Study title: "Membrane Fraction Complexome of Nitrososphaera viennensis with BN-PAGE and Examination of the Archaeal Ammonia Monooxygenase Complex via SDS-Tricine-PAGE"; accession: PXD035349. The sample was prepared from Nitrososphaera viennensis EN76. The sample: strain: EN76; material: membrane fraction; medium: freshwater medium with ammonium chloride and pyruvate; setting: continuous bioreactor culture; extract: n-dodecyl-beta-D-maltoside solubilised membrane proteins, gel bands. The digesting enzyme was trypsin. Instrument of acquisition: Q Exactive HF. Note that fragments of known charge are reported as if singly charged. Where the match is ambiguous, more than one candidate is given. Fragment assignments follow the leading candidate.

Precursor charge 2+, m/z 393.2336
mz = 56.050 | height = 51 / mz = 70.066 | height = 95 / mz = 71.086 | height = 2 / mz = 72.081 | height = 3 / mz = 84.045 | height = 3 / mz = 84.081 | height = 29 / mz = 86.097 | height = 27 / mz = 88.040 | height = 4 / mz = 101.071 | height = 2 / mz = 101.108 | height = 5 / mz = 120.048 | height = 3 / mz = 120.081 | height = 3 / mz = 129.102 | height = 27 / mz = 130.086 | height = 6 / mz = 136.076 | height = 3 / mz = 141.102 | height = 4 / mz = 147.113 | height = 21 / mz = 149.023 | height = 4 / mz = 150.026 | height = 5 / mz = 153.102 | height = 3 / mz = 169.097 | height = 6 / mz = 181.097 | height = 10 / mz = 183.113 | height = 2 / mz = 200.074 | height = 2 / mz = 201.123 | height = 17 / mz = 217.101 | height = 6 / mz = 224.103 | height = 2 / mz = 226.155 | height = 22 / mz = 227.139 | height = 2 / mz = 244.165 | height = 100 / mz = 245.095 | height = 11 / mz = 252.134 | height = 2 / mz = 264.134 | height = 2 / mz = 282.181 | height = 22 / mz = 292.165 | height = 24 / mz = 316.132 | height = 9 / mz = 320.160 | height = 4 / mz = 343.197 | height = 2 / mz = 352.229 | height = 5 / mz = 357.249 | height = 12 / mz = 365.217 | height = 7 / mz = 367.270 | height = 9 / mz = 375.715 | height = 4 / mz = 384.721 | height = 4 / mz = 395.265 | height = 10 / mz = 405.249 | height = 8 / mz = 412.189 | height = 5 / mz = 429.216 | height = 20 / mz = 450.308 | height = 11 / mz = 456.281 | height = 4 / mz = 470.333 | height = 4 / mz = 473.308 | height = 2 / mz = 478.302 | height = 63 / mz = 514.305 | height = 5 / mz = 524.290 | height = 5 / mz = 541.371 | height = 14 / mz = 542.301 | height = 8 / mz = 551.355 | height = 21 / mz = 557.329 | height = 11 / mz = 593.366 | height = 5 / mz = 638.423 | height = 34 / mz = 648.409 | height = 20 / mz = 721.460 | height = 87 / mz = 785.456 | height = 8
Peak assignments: 147.11 y1 +K, 244.17 y2 +P, 357.25 y3 +I, 470.33 y4 +L, 541.37 y5 +A, 638.42 y6 +P, 245.10 b2 +M[+15.9949]P, 316.13 b3 +A, 429.22 b4 +L, 542.30 b5 +I, 129.10 y1-H2O, 130.09 y1-NH3, 226.16 y2-H2O, 227.14 y2-NH3, 181.10 b2-CH4SO, 252.13 b3-CH4SO, 365.22 b4-CH4SO, 478.30 b5-CH4SO, 524.29 b5-H2O, 120.05 a1, 217.10 a2, 514.31 a5, 384.72 parent-NH3 2+, 785.46 parent, 141.10 int(PA-CO), 169.10 int(PA), 282.18 int(PAL), 395.27 int(PALI), 70.07 immonium P, 84.08 immonium K-NH3, 86.10 immonium L/I, 101.11 immonium K
Top hit: M[+15.9949]PALIPK - secure, 99%
Modifications: oxidation on M1
Chemical formula: C36H64N8O9S
Precursor error: +1.2 ppm
Share of listed intensity explained: 64%
Neutral mass: 784.453 Da
Order not fixed by the main ion series: none